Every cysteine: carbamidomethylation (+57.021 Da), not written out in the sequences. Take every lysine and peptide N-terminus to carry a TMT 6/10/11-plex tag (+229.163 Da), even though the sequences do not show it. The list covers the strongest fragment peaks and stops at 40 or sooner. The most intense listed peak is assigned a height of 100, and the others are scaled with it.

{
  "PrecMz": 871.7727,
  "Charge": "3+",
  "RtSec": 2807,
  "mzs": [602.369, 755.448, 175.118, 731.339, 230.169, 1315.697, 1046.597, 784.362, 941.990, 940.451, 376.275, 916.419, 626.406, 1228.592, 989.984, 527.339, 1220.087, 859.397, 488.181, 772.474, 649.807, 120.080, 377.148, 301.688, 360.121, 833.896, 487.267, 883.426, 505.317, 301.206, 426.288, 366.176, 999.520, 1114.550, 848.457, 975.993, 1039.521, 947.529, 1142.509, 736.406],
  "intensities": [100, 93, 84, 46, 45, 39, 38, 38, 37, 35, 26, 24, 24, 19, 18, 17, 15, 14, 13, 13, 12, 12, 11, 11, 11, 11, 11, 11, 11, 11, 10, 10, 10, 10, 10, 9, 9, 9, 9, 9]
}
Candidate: AGEEDAGGPERPGDVVNVVFVDR (secure, 99%)
PTMs: only the fixed ones
Intensity explained: 56%
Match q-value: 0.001
Species: Homo sapiens
Precursor neutral mass: 2612.296 Da
Order not fixed by the main ion series: G2-E3, E4-D5, A6-G7, P9-E10, P12-D14, F20-D22
Marked peaks:
  120.080 Imm-F
  175.118 y1
  230.169 cleaved tag
  301.206 b1
  487.267 b3
  649.807 b11^2
  731.339 b5
  736.406 y13^2
  784.362 b14^2
  833.896 b15^2
  848.457 y7
  859.397 b7
  883.426 b16^2
  916.419 b8
  940.451 b17^2
  941.990 y18^2
  947.529 y8
  989.984 b18^2
  1039.521 b19^2
  1046.597 y9
  1142.509 b10
  1315.697 y12

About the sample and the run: The origin of the sample is Homo sapiens. Conditions of this sample: strain: SaOS-2; material: osteosarcoma cells; tmt mix: MST4 overexpression and empty vector control, three replicates each. Protease: trypsin. Which instrument and fragmentation? Orbitrap Fusion and HCD.